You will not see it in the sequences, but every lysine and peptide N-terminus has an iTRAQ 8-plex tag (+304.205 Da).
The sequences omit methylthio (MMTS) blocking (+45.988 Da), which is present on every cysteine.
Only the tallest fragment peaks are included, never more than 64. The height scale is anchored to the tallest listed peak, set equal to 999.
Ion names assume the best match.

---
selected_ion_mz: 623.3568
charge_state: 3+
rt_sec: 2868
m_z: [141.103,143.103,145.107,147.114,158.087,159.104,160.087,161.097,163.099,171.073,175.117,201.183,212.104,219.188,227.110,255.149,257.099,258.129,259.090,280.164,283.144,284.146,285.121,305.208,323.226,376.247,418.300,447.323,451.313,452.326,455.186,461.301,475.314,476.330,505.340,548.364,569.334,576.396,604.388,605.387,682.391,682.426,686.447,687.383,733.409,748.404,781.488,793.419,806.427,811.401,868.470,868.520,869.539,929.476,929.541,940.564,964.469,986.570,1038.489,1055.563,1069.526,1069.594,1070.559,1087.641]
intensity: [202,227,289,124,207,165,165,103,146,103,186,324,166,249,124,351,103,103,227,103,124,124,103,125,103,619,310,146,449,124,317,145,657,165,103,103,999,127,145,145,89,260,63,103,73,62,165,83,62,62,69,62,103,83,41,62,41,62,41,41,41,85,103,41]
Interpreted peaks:
175.12	y(1)+
212.10	internal PGG
255.15	y(2)-NH3+
376.25	b(1)+
447.32	a(2)+
455.19	internal PGGAGD
475.31	b(2)+
569.33	y(5)+
682.43	y(6)+
781.49	y(7)+
868.52	y(8)+
929.48	b(8)+
Sequences that fit:
1. AVPGGAGDASVLPSLPR 0.90
Mods: only the fixed ones; Monoisotopic mass: 1867.0470 Da; Mass error: +0.8 ppm; Share of listed intensity explained: 37%; Bond coverage: 8 of 16; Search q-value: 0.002; Precursor neutral mass: 1867.049 Da; Residues whose order the peaks leave open: P3-D8, P13-P16

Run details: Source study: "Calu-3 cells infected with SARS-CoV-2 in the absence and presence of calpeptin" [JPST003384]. Sample organism: Homo sapiens. Sample conditions: strain: Calu-3; material: cells. Digested with trypsin. The mass spectrometer used for acquisition was TripleTOF 5600.